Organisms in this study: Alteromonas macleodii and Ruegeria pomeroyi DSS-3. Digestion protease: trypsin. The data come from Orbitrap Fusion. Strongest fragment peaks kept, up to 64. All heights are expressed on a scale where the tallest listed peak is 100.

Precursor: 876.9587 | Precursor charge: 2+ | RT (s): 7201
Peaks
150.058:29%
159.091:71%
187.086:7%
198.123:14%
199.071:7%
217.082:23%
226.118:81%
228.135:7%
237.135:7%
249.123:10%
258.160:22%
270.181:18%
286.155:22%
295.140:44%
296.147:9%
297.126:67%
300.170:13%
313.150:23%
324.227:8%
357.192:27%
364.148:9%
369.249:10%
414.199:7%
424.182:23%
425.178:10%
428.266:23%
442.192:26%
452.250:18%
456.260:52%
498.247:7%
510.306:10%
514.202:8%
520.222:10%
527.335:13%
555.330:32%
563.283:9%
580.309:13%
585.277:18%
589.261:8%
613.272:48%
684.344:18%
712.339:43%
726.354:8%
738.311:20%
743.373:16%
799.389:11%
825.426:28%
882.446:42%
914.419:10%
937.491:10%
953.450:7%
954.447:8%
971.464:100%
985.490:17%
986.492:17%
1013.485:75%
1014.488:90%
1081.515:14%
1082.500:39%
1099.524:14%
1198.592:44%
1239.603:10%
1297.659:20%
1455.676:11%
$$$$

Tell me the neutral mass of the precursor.
Neutral mass = 2 × (m/z − 1.00728) = 1751.903 Da.

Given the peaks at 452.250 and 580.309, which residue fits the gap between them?
They sit 128.059 apart, and that matches glutamine (Q) (residue mass 128.059).

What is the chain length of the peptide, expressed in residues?
It contains 15 residues.

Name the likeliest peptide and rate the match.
{"VGLWVVQPMYQGTFK": 0.99}

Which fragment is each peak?
159.091 = imm. W, 270.181 = b3, 357.192 = internal GLW, 428.266 = a4, 452.250 = y4, 456.260 = b4, 520.222 = internal QPMY, 527.335 = a5, 555.330 = b5, 563.283 = y5-17, 580.309 = y5, 743.373 = y6, 953.450 = y8-18, 954.447 = y8-17, 971.464 = y8, 1081.515 = y9-18, 1082.500 = y9-17, 1099.524 = y9, 1198.592 = y10, 1297.659 = y11
Likely interfering peptide: VDGGFHVLGMPQSEFM, 2+, precursor 875.90. Ions: 150.058 = y1, 297.126 = y2, 613.272 = b6, 712.339 = b7, 738.311 = y6, 825.426 = b8, 882.446 = b9, 1013.485 = b10